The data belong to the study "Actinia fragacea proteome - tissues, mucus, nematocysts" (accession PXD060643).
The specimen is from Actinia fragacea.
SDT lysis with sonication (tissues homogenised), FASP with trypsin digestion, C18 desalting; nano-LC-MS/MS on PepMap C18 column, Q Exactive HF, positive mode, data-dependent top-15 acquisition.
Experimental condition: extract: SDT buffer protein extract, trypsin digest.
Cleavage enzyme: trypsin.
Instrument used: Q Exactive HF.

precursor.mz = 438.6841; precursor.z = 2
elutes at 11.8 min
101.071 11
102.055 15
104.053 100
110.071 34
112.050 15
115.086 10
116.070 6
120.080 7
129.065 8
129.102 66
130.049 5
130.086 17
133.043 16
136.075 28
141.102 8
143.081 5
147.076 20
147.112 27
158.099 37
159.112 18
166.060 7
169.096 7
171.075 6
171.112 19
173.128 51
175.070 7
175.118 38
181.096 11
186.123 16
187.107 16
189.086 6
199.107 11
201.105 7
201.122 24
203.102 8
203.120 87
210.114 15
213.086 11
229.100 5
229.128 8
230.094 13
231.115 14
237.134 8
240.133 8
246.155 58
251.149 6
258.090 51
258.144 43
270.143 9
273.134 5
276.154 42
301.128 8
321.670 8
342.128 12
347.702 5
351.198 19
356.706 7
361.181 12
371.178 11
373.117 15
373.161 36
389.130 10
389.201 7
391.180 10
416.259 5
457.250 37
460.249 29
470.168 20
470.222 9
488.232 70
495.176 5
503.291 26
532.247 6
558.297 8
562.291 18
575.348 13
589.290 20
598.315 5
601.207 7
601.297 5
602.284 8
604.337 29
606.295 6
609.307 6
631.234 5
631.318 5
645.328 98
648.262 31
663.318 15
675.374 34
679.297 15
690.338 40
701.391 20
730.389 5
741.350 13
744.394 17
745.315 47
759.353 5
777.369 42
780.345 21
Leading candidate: MPC[+57.0215]PDEK
Conf.: 99%
Modifications: carbamidomethylation on C3; Monoisotopic mass: 875.3517 Da; Mass error: +2.2 ppm; Intensity explained: 31%; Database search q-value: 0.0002; Source protein: Uncharacterized protein LOC116300186 (LOC116300186, A0A6P8I8H0); Position in protein: 610-616; Stretches of unproven order: none
Marked peaks: 104.053 (imm M), 488.232 (y4), 129.102 (y1-H2O), 745.315 (y6), 258.144 (y2-H2O), 276.154 (y2), 373.161 (y6++), 648.262 (y5), 147.112 (y1), 470.168 (int. PC[+57.0215]PD), 130.086 (y1-NH3), 133.043 (imm C(cam)), 373.117 (int. C[+57.0215]PD), 102.055 (imm E), 342.128 (int. PDE), 391.180 (y3), 389.130 (b3), 470.222 (y4-H2O), 201.105 (a2), 601.207 (b5), 229.100 (b2), 631.234 (y5-NH3)